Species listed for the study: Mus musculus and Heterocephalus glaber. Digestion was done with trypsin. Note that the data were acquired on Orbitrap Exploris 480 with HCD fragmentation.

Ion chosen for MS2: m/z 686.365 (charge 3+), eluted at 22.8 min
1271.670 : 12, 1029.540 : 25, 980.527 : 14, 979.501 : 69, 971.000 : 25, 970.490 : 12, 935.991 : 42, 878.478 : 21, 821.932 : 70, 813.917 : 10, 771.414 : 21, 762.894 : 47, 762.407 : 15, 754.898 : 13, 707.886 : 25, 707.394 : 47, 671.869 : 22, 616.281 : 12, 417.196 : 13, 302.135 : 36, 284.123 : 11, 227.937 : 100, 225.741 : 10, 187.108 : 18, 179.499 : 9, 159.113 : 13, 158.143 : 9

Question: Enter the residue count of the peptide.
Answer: 19 amino acid residues.

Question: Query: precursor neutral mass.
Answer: A neutral mass of 2056.073 Da follows from (m/z − 1.00728) × 3.

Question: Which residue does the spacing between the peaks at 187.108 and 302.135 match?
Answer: Observed difference: 115.027. Matching residue: aspartate (D). Residue mass: 115.027.

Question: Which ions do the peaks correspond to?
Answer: {"821.932": "y15^2", "979.501": "y18^2", "707.394": "y13^2", "762.894": "y14-17^2", "935.991": "y17^2", "302.135": "b3", "1029.540": "y9", "971.000": "y18-17^2", "671.869": "y12^2", "878.478": "y16^2", "771.414": "y14^2", "187.108": "b2", "762.407": "y14-18^2", "159.113": "a2", "417.196": "int. SDLT", "1271.670": "y11", "970.490": "y18-18^2", "284.123": "b3-18"}

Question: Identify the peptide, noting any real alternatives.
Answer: VSDLTQAANKNNDALRQAK (0.99)

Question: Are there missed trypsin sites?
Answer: Number missed: 2, directly after K10 and R16.

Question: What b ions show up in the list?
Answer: b2 and b3.

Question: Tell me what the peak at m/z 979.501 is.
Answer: The identity of the m/z 979.501 peak is y18^2: the last 18 residues (SDLTQAANKNNDALRQAK), charge 2+.

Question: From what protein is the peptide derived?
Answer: Desmin (Des, P31001, Mus musculus), residues 299 to 317 (not unique: other genes encoding it, 2).